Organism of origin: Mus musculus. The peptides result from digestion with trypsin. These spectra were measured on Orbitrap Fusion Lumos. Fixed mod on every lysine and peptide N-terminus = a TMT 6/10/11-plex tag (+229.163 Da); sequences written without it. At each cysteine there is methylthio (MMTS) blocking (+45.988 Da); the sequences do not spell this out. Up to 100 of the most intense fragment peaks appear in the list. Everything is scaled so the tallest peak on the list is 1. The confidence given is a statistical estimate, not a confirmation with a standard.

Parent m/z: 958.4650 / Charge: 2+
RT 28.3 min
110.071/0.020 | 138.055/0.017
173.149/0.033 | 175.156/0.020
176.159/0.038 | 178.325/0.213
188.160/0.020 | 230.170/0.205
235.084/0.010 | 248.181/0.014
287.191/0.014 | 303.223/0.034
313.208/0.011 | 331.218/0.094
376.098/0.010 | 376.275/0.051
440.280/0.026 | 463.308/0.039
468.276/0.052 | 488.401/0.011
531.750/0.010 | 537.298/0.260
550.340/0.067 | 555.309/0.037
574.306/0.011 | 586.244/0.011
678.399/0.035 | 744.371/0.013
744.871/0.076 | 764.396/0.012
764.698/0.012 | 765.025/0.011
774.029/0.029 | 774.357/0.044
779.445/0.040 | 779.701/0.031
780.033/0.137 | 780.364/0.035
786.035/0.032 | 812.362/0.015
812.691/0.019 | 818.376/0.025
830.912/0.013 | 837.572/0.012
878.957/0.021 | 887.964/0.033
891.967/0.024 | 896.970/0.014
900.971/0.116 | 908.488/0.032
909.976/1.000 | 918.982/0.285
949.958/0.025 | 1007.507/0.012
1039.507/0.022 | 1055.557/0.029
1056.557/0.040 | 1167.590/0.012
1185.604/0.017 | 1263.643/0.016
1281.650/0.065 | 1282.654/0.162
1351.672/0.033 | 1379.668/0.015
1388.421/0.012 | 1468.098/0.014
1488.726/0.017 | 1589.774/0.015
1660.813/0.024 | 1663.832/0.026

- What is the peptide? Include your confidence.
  {"THS(ph)PEFETQSSK": "near certain"}

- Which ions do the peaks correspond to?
  376.275 y1; 463.308 y2; 550.340 y3; 678.399 y4; 779.445 y5; 908.488 y6; 1055.557 y7; 1281.650 y9; 331.218 b1; 468.276 b2; 1263.643 y9-H2O; 744.371 y11-H3PO4++; 537.298 b3-H3PO4; 1039.507 b7-H3PO4; 303.223 a1; 440.280 a2; 949.958 parent-NH3++; 110.071 immonium H; 230.170 tag ion

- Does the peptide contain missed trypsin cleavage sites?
  Zero.

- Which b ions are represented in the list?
  b1 and b2.

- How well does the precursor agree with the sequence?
  Error +1.3 ppm vs. calculated m/z 958.4638.

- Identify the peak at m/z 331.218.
  m/z 331.218 represents b1, namely the first residue (T), charge 1+.